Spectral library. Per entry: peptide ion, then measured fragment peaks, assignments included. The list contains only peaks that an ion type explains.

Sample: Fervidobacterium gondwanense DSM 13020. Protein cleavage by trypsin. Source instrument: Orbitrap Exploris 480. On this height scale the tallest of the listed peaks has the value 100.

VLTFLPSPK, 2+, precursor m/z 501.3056
185.165; 100 a2
213.160; 25 b2
221.128; 14 int TF-CO
244.166; 51 y2
249.123; 21 int TF
410.240; 20 y4-H2O
428.249; 78 y4
541.337; 19 y5
688.398; 14 y6
789.445; 68 y7
902.537; 14 y8
Confidence in the match: confident, 99%

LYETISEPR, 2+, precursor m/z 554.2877
136.076; 100 imm. Y
249.160; 99 a2
255.144; 44 y2-NH3
272.172; 41 y2
488.248; 29 y4
702.381; 34 y6
831.416; 94 y7
994.480; 23 y8
Confidence in the match: confident, 99%

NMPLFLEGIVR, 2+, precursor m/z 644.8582
183.150; 41 int PL-CO
211.144; 35 int PL
218.096; 41 a2
444.293; 17 y4
522.316; 18 y9 2+
573.338; 19 y5
686.426; 26 y6
833.489; 72 y7
946.580; 21 y8
1043.628; 100 y9
Confidence in the match: confident, 99%

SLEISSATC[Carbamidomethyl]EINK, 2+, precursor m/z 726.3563
173.128; 100 a2
201.123; 71 b2
312.156; 15 b3-H2O
330.166; 54 b3
374.243; 20 y3
764.358; 22 y6
835.404; 16 y7
922.424; 21 y8
1009.460; 51 y9
1122.550; 24 y10
Confidence in the match: confident, 99%

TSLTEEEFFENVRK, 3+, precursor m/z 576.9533
120.081; 100 imm. F
161.092; 92 a2
189.087; 67 b2
470.259; 33 y7 2+
516.324; 58 y4
645.368; 35 y5
792.435; 99 y6
939.500; 79 y7
1068.552; 60 y8
1197.599; 46 y9
1326.631; 35 y10
Confidence in the match: confident, 99%